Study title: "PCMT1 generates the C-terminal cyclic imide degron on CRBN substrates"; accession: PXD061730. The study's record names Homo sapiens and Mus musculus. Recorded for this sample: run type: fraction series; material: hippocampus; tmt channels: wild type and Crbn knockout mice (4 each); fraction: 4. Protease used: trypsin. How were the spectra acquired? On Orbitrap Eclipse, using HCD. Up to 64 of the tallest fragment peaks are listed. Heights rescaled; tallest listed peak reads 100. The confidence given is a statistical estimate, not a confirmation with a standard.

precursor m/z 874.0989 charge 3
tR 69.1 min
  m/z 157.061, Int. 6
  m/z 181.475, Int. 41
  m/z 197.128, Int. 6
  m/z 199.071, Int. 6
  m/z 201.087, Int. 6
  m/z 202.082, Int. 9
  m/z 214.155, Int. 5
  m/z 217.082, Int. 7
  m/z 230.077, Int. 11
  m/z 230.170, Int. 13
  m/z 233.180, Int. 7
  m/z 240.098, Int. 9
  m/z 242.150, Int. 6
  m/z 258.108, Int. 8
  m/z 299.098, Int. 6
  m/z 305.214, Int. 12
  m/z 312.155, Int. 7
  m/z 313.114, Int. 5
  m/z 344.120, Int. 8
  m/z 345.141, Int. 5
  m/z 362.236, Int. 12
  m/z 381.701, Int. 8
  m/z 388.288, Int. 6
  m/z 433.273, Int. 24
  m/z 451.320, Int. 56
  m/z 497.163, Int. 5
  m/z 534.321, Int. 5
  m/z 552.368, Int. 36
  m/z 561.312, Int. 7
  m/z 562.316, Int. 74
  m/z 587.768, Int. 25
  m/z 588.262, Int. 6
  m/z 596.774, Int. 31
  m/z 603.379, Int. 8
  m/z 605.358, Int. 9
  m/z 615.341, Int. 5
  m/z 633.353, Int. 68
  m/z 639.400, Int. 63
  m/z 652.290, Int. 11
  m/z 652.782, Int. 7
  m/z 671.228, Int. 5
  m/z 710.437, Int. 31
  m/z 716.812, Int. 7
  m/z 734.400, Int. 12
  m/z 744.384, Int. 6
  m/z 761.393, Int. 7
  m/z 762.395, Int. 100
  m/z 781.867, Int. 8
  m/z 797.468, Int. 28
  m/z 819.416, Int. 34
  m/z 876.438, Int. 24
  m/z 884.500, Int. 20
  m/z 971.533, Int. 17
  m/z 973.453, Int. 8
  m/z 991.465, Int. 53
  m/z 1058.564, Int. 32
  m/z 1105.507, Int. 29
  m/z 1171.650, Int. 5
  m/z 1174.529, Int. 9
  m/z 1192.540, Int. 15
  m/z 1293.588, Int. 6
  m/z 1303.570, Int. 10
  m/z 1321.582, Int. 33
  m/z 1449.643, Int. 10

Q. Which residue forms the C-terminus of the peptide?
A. K, lysine.

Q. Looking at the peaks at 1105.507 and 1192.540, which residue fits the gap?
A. With a residue mass of 87.032, serine (S) matches the gap of 87.033.

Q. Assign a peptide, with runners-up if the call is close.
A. (tmtpro)-GAEAEGGDNSEQLSSSSASTK(tmtpro) (99%)

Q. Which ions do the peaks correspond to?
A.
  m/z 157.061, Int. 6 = none
  m/z 181.475, Int. 41 = none
  m/z 197.128, Int. 6 = none
  m/z 199.071, Int. 6 = SE-H2O internal
  m/z 201.087, Int. 6 = AE internal
  m/z 202.082, Int. 9 = NS internal
  m/z 214.155, Int. 5 = QL-CO internal
  m/z 217.082, Int. 7 = SE internal
  m/z 230.077, Int. 11 = DN internal
  m/z 230.170, Int. 13 = none
  m/z 233.180, Int. 7 = none
  m/z 240.098, Int. 9 = EQ-H2O internal
  m/z 242.150, Int. 6 = QL internal
  m/z 258.108, Int. 8 = EQ internal
  m/z 299.098, Int. 6 = none
  m/z 305.214, Int. 12 = intact tag
  m/z 312.155, Int. 7 = none
  m/z 313.114, Int. 5 = none
  m/z 344.120, Int. 8 = GGDN internal
  m/z 345.141, Int. 5 = SEQ internal
  m/z 362.236, Int. 12 = b1
  m/z 381.701, Int. 8 = none
  m/z 388.288, Int. 6 = none
  m/z 433.273, Int. 24 = b2
  m/z 451.320, Int. 56 = y1
  m/z 497.163, Int. 5 = none
  m/z 534.321, Int. 5 = a3
  m/z 552.368, Int. 36 = y2
  m/z 561.312, Int. 7 = none
  m/z 562.316, Int. 74 = b3
  m/z 587.768, Int. 25 = none
  m/z 588.262, Int. 6 = none
  m/z 596.774, Int. 31 = none
  m/z 603.379, Int. 8 = none
  m/z 605.358, Int. 9 = a4
  m/z 615.341, Int. 5 = b4-H2O
  m/z 633.353, Int. 68 = b4
  m/z 639.400, Int. 63 = y3
  m/z 652.290, Int. 11 = none
  m/z 652.782, Int. 7 = none
  m/z 671.228, Int. 5 = none
  m/z 710.437, Int. 31 = y4
  m/z 716.812, Int. 7 = none
  m/z 734.400, Int. 12 = a5
  m/z 744.384, Int. 6 = b5-H2O
  m/z 761.393, Int. 7 = none
  m/z 762.395, Int. 100 = b5
  m/z 781.867, Int. 8 = none
  m/z 797.468, Int. 28 = y5
  m/z 819.416, Int. 34 = b6
  m/z 876.438, Int. 24 = b7
  m/z 884.500, Int. 20 = y6
  m/z 971.533, Int. 17 = y7
  m/z 973.453, Int. 8 = b8-H2O
  m/z 991.465, Int. 53 = b8
  m/z 1058.564, Int. 32 = y8
  m/z 1105.507, Int. 29 = b9
  m/z 1171.650, Int. 5 = y9
  m/z 1174.529, Int. 9 = b10-H2O
  m/z 1192.540, Int. 15 = b10
  m/z 1293.588, Int. 6 = a11
  m/z 1303.570, Int. 10 = b11-H2O
  m/z 1321.582, Int. 33 = b11
  m/z 1449.643, Int. 10 = b12